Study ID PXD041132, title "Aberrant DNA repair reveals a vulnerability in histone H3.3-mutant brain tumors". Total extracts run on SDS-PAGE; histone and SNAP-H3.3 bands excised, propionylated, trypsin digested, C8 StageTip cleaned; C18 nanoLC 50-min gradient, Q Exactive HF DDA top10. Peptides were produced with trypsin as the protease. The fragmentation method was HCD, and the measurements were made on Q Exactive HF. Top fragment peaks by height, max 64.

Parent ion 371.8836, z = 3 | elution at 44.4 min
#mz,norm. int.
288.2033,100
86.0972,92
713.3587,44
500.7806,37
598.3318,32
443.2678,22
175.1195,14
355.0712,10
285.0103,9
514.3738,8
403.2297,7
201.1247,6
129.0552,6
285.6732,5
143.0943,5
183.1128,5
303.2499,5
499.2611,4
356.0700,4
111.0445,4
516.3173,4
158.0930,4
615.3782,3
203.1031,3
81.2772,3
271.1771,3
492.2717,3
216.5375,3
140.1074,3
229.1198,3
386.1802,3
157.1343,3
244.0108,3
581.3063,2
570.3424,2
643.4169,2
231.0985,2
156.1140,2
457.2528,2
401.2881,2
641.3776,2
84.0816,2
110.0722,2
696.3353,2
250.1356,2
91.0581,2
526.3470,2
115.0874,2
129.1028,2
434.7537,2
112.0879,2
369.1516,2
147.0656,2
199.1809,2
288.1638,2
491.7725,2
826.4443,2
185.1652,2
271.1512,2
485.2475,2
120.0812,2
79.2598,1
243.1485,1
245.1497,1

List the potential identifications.
LDNRVIDLR
Posterior probability: 99%

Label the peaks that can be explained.
immonium L/I	86.0972
immonium R-NH3	112.0879
y1-NH3	158.0930
y1	175.1195
a2	201.1247
b2	229.1198
b4^2	250.1356
int(NR)	271.1512
y2-NH3	271.1771
y2	288.2033
int(DNR)	386.1802
y3	403.2297
y7-NH3^2	434.7537
y7^2	443.2678
int(DNRV)	485.2475
y8-H2O^2	491.7725
y8-NH3^2	492.2717
b4	499.2611
y8^2	500.7806
y4	516.3173
b5-NH3	581.3063
b5	598.3318
y5	615.3782
b7	826.4443

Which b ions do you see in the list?
b2, b4, b5 and b7.

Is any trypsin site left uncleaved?
1 skipped, after R4.